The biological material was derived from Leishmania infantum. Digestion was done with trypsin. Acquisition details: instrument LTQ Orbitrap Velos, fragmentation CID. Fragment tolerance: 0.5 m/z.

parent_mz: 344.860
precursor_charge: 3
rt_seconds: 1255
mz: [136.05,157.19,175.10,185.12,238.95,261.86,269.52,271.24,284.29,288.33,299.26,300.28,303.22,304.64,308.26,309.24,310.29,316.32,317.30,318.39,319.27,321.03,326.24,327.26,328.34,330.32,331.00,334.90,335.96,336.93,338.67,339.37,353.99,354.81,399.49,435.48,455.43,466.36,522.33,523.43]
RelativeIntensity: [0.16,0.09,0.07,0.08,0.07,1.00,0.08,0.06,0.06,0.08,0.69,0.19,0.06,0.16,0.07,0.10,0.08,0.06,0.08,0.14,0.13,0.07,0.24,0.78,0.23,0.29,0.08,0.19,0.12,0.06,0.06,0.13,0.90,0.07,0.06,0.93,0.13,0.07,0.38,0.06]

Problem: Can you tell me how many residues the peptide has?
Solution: Length: 8 residues.

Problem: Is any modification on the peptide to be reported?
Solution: Nope.

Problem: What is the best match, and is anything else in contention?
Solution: YYALPHLR
P(correct): 99%

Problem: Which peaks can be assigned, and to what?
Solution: 157.19 (y1-H2O); 261.86 (y4++); 271.24 (y2-NH3); 288.33 (y2); 299.26 (a2); 304.64 (b5++); 309.24 (b2-H2O); 318.39 (y5++); 327.26 (b2); 353.99 (y6++); 435.48 (y7++); 522.33 (y4); 523.43 (y4 M+1)

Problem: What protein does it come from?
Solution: Hypothetical_protein_-_conserved (LINF_320029200, A0A6L0XP47), residues 231 to 238.

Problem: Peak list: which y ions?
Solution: y2, y4, y5, y6 and y7.

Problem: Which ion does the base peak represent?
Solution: Ion: y4++. m/z: 261.86. Corresponds to the last 4 residues (PHLR), charge 2+.